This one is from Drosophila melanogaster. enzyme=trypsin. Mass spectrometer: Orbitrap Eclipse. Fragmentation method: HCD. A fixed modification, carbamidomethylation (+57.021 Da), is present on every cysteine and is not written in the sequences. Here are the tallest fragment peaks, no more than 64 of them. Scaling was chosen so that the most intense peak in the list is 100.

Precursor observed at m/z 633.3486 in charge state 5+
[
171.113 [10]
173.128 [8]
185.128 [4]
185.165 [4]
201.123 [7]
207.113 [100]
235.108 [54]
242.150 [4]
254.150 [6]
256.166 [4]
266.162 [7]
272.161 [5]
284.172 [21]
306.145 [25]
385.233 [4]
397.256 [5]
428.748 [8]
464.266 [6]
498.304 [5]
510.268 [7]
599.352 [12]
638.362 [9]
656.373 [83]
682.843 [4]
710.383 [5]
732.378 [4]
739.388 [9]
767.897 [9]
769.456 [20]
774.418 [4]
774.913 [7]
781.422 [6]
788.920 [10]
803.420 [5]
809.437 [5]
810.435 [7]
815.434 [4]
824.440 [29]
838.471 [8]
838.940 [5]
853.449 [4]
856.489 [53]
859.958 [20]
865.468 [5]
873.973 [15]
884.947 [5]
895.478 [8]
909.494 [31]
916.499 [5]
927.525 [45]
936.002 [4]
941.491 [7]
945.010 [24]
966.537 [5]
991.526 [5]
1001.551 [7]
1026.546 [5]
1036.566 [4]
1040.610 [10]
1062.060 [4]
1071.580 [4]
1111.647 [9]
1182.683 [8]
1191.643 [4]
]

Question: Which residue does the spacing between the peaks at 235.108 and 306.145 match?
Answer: Between the peaks lies a gap of 71.037, matching alanine (A), for which the residue mass is 71.037.

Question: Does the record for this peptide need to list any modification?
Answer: Modifications to report: none.

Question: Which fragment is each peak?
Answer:
| m/z | ion |
|---|---|
| 284.172 | y2 +HK |
| 397.256 | y3 +I |
| 498.304 | y4 +T |
| 599.352 | y5 +T |
| 656.373 | y6 +G |
| 769.456 | y7 +L |
| 385.233 | y7^2 |
| 856.489 | y8 +S |
| 428.748 | y8^2 |
| 927.525 | y9 +A |
| 464.266 | y9^2 |
| 1040.610 | y10 +L |
| 1111.647 | y11 +A |
| 1182.683 | y12 +A |
| 235.108 | b2 +AY |
| 306.145 | b3 +A |
| 884.947 | b16^2 |
| 941.491 | b17^2 +I |
| 1026.546 | b19^2 +VA |
| 1062.060 | b20^2 +A |
| 266.162 | y2-H2O |
| 638.362 | y6-H2O |
| 838.471 | y8-H2O |
| 207.113 | a2 |
| 171.113 | AV internal |
| 173.128 | VT-CO internal |
| 185.128 | AL internal |
| 201.123 | VT internal |
| 242.150 | VAA internal |
| 254.150 | AVT-H2O internal |
| 256.166 | AAL internal |
| 272.161 | AVT internal |

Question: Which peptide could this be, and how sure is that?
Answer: AYAVTGQTYSRKVDVEIVAALASLGTTIHK - 0.99

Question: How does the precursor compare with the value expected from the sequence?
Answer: Since the calculated m/z is 633.3490, the error works out to -0.6 ppm.

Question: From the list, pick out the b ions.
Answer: b2, b3, b16, b17, b19 and b20.

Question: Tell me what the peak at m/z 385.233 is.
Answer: Ion: y7^2. m/z: 385.233. Corresponds to the last 7 residues (LGTTIHK), charge 2+.

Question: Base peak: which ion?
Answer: Peak at m/z 207.113, assigned a2: the first 2 residues (AY), charge 1+, minus CO.